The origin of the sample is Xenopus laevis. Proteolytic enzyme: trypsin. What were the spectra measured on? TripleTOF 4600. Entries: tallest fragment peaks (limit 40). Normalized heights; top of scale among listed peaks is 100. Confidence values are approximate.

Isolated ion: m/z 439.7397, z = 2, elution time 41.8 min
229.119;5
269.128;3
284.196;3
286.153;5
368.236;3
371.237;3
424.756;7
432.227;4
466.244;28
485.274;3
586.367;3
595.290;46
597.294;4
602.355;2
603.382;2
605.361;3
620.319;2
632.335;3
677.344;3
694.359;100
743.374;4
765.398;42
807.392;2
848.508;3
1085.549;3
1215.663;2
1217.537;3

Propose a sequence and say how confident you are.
{"LAVEYQR": "99%"}

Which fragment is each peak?
y3 +YQR (466.244) | y4 +E (595.290) | y5 +V (694.359) | y6 +A (765.398) | b3 +LAV (284.196) | y2-17 (286.153) | int(VE) (229.119)

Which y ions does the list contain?
y3, y4, y5 and y6.

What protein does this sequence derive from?
2-oxoadipate dehydrogenase complex component E1 (dhtkd1, Q6P286), residues 419 to 425.

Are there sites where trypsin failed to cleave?
No, none.

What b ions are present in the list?
b3.